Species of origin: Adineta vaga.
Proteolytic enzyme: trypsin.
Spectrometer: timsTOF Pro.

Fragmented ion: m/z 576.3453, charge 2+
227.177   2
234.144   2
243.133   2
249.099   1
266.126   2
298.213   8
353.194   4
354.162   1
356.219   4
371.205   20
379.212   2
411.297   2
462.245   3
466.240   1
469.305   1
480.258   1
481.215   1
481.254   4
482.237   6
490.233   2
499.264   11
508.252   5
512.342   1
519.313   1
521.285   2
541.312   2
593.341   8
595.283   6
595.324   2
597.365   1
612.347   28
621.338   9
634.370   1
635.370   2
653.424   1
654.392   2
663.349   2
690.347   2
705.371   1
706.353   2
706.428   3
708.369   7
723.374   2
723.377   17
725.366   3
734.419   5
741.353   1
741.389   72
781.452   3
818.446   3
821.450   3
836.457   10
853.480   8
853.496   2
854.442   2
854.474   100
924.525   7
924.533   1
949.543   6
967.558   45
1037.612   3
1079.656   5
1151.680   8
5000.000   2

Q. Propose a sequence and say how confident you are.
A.
1. ALILELQHSK, probability 99%

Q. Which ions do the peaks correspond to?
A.
227.177: int(LI)
234.144: y2
243.133: int(LE)
266.126: int(QH)
298.213: b3
353.194: y3-H2O
356.219: int(ILE)
371.205: y3
379.212: int(LQH)
411.297: b4
466.240: int(LQHS)
469.305: int(LILE)
481.254: y4-H2O
482.237: y4-NH3
499.264: y4
508.252: int(ELQH)
595.324: y5-NH3
612.347: y5
653.424: b6
723.377: y6-H2O
741.389: y6
836.457: y7-H2O
854.474: y7
949.543: y8-H2O
967.558: y8
1151.680: prec

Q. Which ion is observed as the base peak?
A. The ion observed at m/z 854.474 is y7. It represents the last 7 residues (LELQHSK), charge 1+.

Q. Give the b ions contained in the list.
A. b3, b4 and b6.

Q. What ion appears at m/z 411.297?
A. It is b4 at m/z 411.297: the first 4 residues (ALIL), charge 1+.